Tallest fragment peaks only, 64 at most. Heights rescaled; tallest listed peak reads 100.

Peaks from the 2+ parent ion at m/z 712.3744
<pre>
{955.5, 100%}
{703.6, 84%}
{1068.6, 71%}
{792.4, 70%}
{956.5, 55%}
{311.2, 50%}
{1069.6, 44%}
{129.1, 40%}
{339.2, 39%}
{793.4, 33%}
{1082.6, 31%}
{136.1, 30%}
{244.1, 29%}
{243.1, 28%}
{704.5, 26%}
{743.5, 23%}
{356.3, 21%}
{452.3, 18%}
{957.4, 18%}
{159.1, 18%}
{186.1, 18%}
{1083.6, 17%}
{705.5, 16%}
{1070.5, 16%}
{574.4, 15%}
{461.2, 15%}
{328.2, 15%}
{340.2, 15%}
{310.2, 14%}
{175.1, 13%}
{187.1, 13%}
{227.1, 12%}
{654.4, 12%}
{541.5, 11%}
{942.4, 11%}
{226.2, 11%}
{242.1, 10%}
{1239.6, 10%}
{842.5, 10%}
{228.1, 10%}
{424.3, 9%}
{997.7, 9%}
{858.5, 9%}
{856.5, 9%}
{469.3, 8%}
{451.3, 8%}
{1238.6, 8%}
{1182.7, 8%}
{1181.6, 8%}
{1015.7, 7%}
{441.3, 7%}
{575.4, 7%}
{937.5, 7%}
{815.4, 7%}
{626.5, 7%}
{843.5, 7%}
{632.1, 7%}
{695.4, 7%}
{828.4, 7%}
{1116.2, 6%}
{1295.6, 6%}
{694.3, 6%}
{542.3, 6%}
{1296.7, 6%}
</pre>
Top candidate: QGGILYSMLTNAR (99%)
Mods: none
Error: +3.7 ppm
Cleavages seen: 10 of 12
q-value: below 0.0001
Measured neutral mass: 1422.734 Da
Stretches of unproven order: T10-A12
Peak assignments:
136.1 immonium Y
175.1 y1
186.1 b2
226.2 b3-17
243.1 b3
328.2 a4
339.2 b4-17
356.3 b4
441.3 a5
451.3 b5-18
452.3 b5-17
461.2 y4
469.3 b5
574.4 y5
575.4 y5 iso1
703.6 prec-18^2+
705.5 y6
792.4 y7
793.4 y7 iso1
937.5 y8-18
955.5 y8
956.5 y8 iso1
1068.6 y9
1069.6 y9 iso1
1181.6 y10
1238.6 y11
1295.6 y12
1296.7 y12 iso1

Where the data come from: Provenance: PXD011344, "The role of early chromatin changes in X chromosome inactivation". Organism of origin: Mus musculus. Experimental condition: strain: TX1072 female embryonic stem cell line or derived clone; material: embryonic stem cell nuclear extract; extract: anti-FLAG immunoprecipitation, on-bead digest. Peptides were produced with trypsin as the protease. Mass spectrometer: Orbitrap Fusion. Fragmentation method: HCD. MS2 resolution: low (0.5 m/z tolerance).